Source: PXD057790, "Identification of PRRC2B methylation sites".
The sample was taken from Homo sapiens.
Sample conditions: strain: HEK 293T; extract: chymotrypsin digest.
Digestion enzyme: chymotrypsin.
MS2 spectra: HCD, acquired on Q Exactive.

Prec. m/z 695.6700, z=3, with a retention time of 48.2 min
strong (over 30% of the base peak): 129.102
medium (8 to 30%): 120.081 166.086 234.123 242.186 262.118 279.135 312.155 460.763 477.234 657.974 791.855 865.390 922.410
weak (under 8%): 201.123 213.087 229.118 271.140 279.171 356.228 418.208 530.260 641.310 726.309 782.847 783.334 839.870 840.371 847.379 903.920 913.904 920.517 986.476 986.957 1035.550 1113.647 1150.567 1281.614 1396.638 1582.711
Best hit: IKNFGEDMDDERLKDLF
Posterior probability: 0.99
PTMs: none | Chemical formula: C91H141N23O31S | Monoisotopic mass: 2083.9885 Da | Residues whose order the peaks leave open: G5-E6, E11-D15
Ions assigned: y1 (166.09); y2 (279.17); y7 (920.52); y7++ (460.76); y8 (1035.55); y9 (1150.57); y10 (1281.61); y10++ (641.31); y11 (1396.64); y13 (1582.71); y13++ (791.86); y14++ (865.39); y15++ (922.41); y16+++ (657.97); b2 (242.19); b3 (356.23); b15++ (903.92); y13-H2O++ (782.85); y15-NH3++ (913.90); internal DL-CO (201.12); internal DL (229.12); internal NF-CO (234.12); internal NF (262.12); immonium F (120.08)